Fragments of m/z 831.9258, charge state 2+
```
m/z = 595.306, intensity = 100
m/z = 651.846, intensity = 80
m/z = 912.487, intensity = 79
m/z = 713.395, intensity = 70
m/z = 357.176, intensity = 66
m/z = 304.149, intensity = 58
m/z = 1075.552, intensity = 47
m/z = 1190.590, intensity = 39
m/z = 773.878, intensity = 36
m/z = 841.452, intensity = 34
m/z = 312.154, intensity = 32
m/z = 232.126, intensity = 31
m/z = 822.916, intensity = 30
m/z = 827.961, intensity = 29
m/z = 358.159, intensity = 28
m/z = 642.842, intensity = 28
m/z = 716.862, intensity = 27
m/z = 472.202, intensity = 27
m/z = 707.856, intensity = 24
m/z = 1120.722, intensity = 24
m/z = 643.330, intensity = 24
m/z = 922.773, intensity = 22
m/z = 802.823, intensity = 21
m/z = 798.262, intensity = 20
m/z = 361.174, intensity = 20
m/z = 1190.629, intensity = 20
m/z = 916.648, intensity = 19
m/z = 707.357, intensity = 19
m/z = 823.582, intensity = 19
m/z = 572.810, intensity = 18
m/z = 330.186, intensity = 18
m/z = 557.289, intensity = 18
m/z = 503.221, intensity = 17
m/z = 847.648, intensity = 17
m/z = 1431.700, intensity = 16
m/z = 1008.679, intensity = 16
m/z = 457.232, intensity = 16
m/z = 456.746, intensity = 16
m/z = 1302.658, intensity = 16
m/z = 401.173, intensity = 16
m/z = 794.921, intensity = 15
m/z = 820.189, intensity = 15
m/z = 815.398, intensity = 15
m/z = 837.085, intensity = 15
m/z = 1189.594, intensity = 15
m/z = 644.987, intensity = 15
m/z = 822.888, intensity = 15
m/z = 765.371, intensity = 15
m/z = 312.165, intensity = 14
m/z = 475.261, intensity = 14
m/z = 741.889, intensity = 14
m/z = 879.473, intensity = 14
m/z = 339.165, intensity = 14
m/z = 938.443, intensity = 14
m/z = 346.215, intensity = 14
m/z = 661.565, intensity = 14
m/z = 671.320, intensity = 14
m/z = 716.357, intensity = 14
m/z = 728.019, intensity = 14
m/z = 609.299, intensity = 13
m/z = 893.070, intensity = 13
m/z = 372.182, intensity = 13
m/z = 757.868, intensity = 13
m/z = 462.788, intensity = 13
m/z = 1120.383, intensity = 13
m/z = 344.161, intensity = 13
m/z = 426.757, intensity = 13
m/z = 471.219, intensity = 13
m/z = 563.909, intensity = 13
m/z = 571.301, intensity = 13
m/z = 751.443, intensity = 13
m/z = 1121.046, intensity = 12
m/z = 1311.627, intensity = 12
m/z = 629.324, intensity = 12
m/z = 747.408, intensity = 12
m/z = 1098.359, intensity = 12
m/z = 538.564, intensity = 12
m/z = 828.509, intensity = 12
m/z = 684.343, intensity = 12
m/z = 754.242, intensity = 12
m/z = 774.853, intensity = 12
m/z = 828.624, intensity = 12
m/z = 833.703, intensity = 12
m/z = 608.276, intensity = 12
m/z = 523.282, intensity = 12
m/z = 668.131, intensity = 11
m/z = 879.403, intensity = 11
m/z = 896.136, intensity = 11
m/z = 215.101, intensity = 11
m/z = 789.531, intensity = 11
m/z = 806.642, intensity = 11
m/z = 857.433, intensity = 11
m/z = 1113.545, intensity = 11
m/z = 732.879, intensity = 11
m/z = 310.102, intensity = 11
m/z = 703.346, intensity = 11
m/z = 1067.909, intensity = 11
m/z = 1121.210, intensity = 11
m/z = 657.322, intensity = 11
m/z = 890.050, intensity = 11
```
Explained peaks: y2 +NV 232.126 | y3 +E 361.174 | b5 557.289 | b6 +R 713.395 | b7 +Q 841.452 | b8 +A 912.487 | b8++ 456.746 | b9 +Y 1075.552 | b10 +N 1189.594 | b10++ 595.306 | b11 +L 1302.658 | b11++ 651.846 | b12 +E 1431.700 | b12++ 716.357 | y2-NH3 215.101 | y4-NH3 457.232 | b3-H2O 312.154 | b11-H2O++ 642.842 | b11-NH3++ 643.330 | b12-H2O++ 707.357 | b12-NH3++ 707.856 | parent-H2O++ 822.916 | int NLE-H2O 339.165 | int NLE 357.176 | int NLEN 471.219
ID: DTLNIRQAYNLENV
Confidence in the match: 0.99
Mods: none
Molecular formula: C71H115N21O25
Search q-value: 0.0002
Protein's organism: Mus musculus
Precursor neutral mass: 1661.837 Da

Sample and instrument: The sample under study is from Mus musculus. The study builds a DIA-MS peptidomics workflow for mouse plasma, using organ-derived peptides to make empirical spectral libraries. Peptide extracts from plasma and eleven organs were acquired by DDA and DIA, used to build libraries, and then applied to plasma DIA data. Sample details: material: cerebellum; extract: endogenous peptide extract. The peptides were measured without protease digestion. Instrument: timsTOF HT.